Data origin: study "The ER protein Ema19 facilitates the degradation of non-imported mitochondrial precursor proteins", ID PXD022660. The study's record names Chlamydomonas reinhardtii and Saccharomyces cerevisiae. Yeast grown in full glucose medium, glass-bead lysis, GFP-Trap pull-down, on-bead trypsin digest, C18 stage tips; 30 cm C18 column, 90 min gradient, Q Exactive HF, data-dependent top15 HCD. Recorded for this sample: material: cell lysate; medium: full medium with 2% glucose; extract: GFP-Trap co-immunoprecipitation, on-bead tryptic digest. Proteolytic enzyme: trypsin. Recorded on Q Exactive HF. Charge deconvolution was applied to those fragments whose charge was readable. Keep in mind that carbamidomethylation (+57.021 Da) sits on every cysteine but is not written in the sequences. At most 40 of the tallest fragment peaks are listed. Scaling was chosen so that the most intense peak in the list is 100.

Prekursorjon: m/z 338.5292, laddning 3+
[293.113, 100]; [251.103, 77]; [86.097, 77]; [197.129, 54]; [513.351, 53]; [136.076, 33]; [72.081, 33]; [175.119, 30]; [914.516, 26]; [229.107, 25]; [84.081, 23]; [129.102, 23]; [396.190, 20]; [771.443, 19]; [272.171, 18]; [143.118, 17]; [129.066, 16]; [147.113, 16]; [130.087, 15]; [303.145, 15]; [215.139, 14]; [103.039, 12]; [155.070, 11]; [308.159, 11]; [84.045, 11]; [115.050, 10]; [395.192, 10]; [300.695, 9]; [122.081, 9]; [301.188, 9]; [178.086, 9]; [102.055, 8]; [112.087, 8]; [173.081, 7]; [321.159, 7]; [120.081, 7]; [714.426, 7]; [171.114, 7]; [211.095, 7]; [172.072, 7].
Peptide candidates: {"EIGGGSPIRK": "near certain, 99%"}
Mass error: -0.8 ppm
Explained intensity: 36%
Bonds covered: 5 of 9
Species: Saccharomyces cerevisiae
Residues whose order the peaks leave open: E1-I2, P7-R9
Peak identities: 86.097 imm(L/I); 513.351 y4; 84.081 imm(K-NH3); 129.102 y1-H2O; 396.190 b5-H2O; 771.443 y8; 147.113 y1; 130.087 y1-NH3; 215.139 a2; 84.045 imm(E-H2O); 300.695 y5^2+; 102.055 a1; 112.087 imm(R-NH3); 714.426 y7; 172.072 int. GGG